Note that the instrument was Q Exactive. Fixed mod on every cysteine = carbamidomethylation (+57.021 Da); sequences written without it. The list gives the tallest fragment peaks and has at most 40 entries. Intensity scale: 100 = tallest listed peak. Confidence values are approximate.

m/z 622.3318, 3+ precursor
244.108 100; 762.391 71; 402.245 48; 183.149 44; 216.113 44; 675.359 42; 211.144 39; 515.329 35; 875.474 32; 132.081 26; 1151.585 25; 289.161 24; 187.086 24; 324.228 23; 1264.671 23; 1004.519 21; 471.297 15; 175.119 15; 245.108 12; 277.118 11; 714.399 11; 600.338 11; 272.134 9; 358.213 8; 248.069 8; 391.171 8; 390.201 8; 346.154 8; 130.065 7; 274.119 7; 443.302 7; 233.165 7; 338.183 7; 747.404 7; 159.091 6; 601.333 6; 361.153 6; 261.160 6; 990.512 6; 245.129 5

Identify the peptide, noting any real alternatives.
GWFPILFELSCIINR 99%

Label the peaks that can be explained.
imm W (159.091) | y1 (175.119) | internal-PI-CO (183.149) | internal-PI (211.144) | a2 (216.113) | internal-LF-CO (233.165) | b2 (244.108) | b2 M+1 (245.108) | internal-FP (245.129) | internal-SC (248.069) | internal-LF (261.160) | y2-NH3 (272.134) | internal-CI (274.119) | internal-FE (277.118) | y2 (289.161) | internal-PIL (324.228) | y5^2 (338.183) | internal-FPI (358.213) | internal-LSC (361.153) | internal-LFE (390.201) | b3 (391.171) | y3 (402.245) | internal-FPIL (471.297) | y4 (515.329) | internal-PILFE (600.338) | internal-PILFE M+1 (601.333) | y5 (675.359) | b6 (714.399) | y6 (762.391) | y7 (875.474) | b8 (990.512) | y8 (1004.519) | y9 (1151.585) | y10 (1264.671)

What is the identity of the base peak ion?
What appears at m/z 244.108 is b2, namely the first 2 residues (GW), charge 1+.

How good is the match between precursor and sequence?
Calculated m/z: 622.3308; error: +1.6 ppm.

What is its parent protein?
Brefeldin A-inhibited guanine nucleotide-exchange protein 1 (ARFGEF1, Q9Y6D6), residues 1381 to 1395; it is shared, with other genes numbering 1.

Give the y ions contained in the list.
y1, y2, y3, y4, y5, y6, y7, y8, y9 and y10.